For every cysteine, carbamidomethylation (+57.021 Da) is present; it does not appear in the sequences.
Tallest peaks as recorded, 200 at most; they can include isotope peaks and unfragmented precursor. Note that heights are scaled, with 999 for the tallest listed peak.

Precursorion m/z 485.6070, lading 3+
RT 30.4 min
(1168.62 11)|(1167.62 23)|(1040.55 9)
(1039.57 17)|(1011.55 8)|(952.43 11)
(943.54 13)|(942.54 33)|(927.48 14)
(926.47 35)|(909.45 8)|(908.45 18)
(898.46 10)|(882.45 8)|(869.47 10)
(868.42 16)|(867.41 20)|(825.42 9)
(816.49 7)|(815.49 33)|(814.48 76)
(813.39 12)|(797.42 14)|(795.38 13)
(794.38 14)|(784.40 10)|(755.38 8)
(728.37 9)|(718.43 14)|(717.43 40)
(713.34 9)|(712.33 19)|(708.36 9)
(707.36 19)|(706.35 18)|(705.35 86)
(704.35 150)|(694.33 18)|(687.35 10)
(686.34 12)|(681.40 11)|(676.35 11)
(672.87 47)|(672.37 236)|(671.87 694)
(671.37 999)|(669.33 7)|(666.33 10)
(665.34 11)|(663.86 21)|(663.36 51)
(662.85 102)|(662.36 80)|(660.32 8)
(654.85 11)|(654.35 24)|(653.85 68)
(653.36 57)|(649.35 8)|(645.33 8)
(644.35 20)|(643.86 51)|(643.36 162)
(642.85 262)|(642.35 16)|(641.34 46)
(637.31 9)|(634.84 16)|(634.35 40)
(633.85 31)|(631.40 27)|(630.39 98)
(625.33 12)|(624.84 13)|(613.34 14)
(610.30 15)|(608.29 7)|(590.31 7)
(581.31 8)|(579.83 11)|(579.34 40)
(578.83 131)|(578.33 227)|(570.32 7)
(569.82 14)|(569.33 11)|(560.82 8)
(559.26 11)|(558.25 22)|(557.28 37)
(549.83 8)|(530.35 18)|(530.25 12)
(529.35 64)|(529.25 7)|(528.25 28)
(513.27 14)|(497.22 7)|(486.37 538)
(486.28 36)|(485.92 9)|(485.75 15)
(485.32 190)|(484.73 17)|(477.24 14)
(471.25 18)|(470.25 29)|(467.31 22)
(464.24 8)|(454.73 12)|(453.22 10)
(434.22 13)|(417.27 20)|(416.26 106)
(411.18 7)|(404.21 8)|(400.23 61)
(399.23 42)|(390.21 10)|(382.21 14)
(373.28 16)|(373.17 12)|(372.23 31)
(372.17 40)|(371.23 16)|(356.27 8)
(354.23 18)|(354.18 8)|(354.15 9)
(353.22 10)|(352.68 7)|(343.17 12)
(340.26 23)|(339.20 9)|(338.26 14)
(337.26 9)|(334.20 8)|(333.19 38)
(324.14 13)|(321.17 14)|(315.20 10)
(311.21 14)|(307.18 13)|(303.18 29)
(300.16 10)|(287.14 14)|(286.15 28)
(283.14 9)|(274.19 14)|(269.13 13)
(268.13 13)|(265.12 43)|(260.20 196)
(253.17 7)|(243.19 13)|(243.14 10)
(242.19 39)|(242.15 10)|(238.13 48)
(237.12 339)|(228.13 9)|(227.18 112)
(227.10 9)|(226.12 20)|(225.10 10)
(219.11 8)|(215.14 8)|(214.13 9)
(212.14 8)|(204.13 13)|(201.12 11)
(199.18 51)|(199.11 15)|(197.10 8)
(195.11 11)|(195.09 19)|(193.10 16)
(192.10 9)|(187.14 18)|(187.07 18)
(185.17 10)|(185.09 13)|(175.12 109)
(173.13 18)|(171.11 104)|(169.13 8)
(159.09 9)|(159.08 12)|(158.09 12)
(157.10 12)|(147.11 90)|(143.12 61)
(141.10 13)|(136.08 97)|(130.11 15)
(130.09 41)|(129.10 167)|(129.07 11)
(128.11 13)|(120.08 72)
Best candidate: LGEGRQPSTILQR (almost certain, 99%)
Elemental formula: C61H107N21O20
Annotated peaks:
175.12: y1
303.18: y2
416.26: y3
529.35: y4
630.39: y5
717.43: y6
814.48: y7
942.54: y8
578.33: y10++
642.85: y11++
671.37: y12++
171.11: b2
300.16: b3
513.27: b5
641.34: b6
321.17: b6++
825.42: b8
926.47: b9
158.09: y1-NH3
286.15: y2-NH3
569.33: y10-H2O++
569.82: y10-NH3++
633.85: y11-H2O++
634.35: y11-NH3++
662.36: y12-H2O++
662.85: y12-NH3++
404.21: b8-H2O++
908.45: b9-H2O
454.73: b9-H2O++
143.12: a2
613.34: a6
157.10: internal PS-CO
159.08: internal GE-CO
185.09: internal PS
187.07: internal GE
187.14: internal TI-CO
199.18: internal IL-CO
214.13: internal GR
215.14: internal TI
226.12: internal QP
227.18: internal IL
242.15: internal LQ
343.17: internal EGR
417.27: y3 M+1
530.35: y4 M+1
578.83: y10++ M+1
579.34: y10++ M+2
579.83: y10++ M+3
631.40: y5 M+1
643.36: y11++ M+1
643.86: y11++ M+2
663.36: y12-NH3++ M+1
663.86: y12-NH3++ M+2
671.87: y12++ M+1
672.37: y12++ M+2
672.87: y12++ M+3
718.43: y6 M+1
815.49: y7 M+1
816.49: y7 M+2
909.45: b9-H2O M+1
927.48: b9 M+1
943.54: y8 M+1
Looks chimeric with: TYFSHWK (2+, m/z 484.73): y1 147.11, b2 265.12, y2 333.19, y3 470.25, y4 557.28, y5 704.35, y6 867.41

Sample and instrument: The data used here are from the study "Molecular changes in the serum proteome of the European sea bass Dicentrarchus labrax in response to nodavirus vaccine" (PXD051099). The specimen is from Dicentrarchus labrax. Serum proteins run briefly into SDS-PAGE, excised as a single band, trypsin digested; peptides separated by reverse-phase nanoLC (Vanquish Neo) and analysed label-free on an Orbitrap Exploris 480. Experimental condition: material: blood serum. Digestion of the proteins employed trypsin. The instrument in this experiment was Orbitrap Exploris 480.